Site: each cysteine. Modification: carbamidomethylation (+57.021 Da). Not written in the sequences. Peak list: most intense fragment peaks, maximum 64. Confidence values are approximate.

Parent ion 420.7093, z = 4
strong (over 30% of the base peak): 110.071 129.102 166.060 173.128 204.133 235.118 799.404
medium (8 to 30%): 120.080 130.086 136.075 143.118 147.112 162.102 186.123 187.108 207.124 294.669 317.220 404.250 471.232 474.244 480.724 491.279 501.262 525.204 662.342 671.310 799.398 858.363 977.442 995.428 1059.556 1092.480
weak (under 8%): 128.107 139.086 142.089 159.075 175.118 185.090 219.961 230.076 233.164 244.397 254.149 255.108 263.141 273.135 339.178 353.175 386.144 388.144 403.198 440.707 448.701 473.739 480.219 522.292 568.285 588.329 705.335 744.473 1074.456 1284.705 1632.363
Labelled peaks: 147.112: y1 +K, 204.133: y2 +G, 317.220: y3 +I, 404.250: y4 +S, 491.279: y5 +S, 588.329: y6 +P, 294.669: y6 2+, 235.118: b2 +PH, 568.285: b5 +YGI, 705.335: b6 +H, 353.175: b6 2+, 977.442: b9 +GTN, 1092.480: b10 +D, 129.102: y1-H2O, 130.086: y1-NH3, 186.123: y2-H2O, 187.108: y2-NH3, 799.398: y8-H2O, 480.219: b9-H2O 2+, 480.724: b9-NH3 2+, 1074.456: b10-H2O, 207.124: a2, 159.075: GT internal, 185.090: PS internal, 230.076: ND internal, 388.144: GTND internal, 471.232: HYGI internal, 110.071: imm H, 136.075: imm Y
Possible sequences:
  PHYGIHGTNDPSSIGK - 0.99
Formula: C73H110N22O24 | Calculated mass: 1678.8063 Da | Precursor mass error: +1.0 ppm | Intensity explained: 58% | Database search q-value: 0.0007 | Order not fixed by the main ion series: P1-H2, Y3-I5, G7-N9

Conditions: Cleavage enzyme: trypsin. Instrument used: Q Exactive. The peak lists were processed by MaxQuant, which moves fragments of known charge to their 1+ m/z.